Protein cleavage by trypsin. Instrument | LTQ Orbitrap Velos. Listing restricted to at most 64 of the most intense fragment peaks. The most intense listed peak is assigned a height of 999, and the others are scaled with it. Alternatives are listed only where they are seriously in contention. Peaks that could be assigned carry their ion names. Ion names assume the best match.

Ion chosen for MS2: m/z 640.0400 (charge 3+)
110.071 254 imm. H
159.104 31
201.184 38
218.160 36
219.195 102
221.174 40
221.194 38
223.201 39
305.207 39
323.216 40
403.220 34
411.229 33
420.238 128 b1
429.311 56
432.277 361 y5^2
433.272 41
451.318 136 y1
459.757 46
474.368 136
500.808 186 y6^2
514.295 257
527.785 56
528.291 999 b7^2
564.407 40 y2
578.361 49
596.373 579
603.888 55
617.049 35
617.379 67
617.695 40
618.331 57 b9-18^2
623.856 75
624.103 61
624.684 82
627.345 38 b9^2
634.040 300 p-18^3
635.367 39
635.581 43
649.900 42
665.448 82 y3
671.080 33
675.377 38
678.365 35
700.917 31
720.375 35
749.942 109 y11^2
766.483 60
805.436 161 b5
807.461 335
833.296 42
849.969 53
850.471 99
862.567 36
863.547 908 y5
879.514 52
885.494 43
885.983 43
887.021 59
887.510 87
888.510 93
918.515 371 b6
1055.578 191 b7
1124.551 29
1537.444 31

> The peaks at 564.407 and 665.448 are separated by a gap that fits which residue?
The interval measures 101.041 and matches threonine (T), residue mass 101.048.

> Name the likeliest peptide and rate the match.
[iTRAQ8plex]-DVTGQLHPTTLK[iTRAQ8plex] [0.99]

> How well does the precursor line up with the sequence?
That is an error of -8.5 ppm, since the calculated m/z is 640.0454.

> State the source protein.
Uncharacterized protein (PTTT1_LOCUS29696, A0A8J9S7N3), residues 50 to 61.

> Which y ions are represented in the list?
y1, y2, y3, y5, y6 and y11.